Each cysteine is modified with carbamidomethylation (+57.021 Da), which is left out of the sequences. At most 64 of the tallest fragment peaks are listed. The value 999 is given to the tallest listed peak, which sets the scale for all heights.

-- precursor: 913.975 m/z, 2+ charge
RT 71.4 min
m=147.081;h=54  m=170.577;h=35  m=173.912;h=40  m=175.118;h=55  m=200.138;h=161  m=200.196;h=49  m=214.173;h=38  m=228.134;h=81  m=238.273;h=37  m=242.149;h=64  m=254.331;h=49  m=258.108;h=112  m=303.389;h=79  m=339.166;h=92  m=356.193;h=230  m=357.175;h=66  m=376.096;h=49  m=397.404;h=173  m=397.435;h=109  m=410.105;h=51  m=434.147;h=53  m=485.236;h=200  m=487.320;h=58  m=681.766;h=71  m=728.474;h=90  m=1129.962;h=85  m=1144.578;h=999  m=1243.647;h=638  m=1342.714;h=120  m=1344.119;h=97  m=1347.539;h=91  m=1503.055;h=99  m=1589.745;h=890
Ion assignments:
487.320: y4
728.474: y6
1144.578: y10
1243.647: y11
1342.714: y12
228.134: b2
356.193: b3
485.236: b4
339.166: b3-17
200.138: a2
242.149: int. LQ
258.108: int. QE
357.175: int. QEV
Peptide matches:
1. NLQEVVGDDELQNLLK (confidence 0.90)
Modified residues: none; Formula: C78H131N21O29; Calculated mass: 1825.9422 Da; Cleavages seen: 7 of 15; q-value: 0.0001; Neutral mass: 1825.935 Da; Order not shown by the fragments: N1-L2, G7-E10, L11-Q12, N13-K16

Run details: The sample under study is from Schistosoma mansoni. Sample details: material: esophageal fragment of adult worm; time: adult, 45 days after mouse infection. Protein digestion was performed with trypsin. Recorded on Q Exactive HF.